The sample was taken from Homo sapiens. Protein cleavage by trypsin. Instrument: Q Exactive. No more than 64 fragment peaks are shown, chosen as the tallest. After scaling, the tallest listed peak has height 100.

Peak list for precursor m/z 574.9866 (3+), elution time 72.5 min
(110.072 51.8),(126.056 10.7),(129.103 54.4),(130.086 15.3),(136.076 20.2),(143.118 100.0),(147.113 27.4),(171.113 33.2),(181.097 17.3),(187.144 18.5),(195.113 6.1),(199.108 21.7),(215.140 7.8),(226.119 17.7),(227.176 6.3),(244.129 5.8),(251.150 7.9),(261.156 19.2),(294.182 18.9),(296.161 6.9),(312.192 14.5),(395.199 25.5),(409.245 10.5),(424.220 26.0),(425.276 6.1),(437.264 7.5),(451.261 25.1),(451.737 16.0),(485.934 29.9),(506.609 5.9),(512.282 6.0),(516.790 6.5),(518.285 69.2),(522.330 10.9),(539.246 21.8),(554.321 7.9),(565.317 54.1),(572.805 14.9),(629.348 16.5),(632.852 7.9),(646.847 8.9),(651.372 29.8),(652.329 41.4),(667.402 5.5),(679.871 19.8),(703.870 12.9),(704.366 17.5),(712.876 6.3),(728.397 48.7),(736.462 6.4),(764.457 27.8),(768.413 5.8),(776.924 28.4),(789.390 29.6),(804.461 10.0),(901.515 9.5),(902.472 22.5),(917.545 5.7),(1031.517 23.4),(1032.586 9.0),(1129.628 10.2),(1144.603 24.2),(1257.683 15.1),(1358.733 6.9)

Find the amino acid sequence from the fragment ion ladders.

The precursor ion (m/z 574.9866, charge 3+) has a neutral mass of 1721.938 Da.

The y series goes from the C-terminus, and its starting value is water plus a proton (19.018):
y1 147.113: +128.095 = K
y2 261.156: +114.043 = N
y3 424.220: +163.064 = Y
y4 539.246: +115.026 = D
y5 652.329: +113.083 = L/I
y6 789.390: +137.061 = H
y7 902.472: +113.082 = L/I
y8 1031.517: +129.045 = E
y9 1144.603: +113.086 = L/I
y10 1257.683: +113.080 = L/I
y11 1358.733: +101.050 = T
The whole peptide (MH+) lies 364.21 above the last y ion, matching residues not identified by this step

These singly charged ions give only part of the sequence: [gap 364.21]TLLELHLDYNK. Leu and Ile weigh the same, so both are written L.

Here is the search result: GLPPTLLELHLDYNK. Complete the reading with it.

364.21: GLPP, 364.211 by calculation
The whole peptide comes to 1721.935 Da, against 1721.938 measured.

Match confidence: confident
Fragment assignments:
  110.072 immonium H
  129.103 y1-H2O
  130.086 y1-NH3
  136.076 immonium Y
  143.118 a2
  147.113 y1
  171.113 b2
  181.097 internal PT-H2O
  187.144 internal TL-CO
  195.113 internal PP
  199.108 internal PT
  215.140 internal TL
  227.176 internal LL
  244.129 y2-NH3
  251.150 internal LH
  261.156 y2
  294.182 internal PTL-H2O
  296.161 internal PPT
  312.192 internal PTL
  395.199 y6++
  409.245 internal LPPT
  424.220 y3
  425.276 internal PTLL
  451.737 y7++
  485.934 y12+++
  518.285 y13+++
  522.330 internal PPTLL
  539.246 y4
  554.321 internal PTLLE
  572.805 y9++
  629.348 y10++
  651.372 internal PPTLLE
  652.329 y5
  667.402 internal PTLLEL
  679.871 y11++
  728.397 y12++
  768.413 y13-NH3++
  776.924 y13++
  789.390 y6
  902.472 y7
  1031.517 y8
  1144.603 y9
  1257.683 y10
  1358.733 y11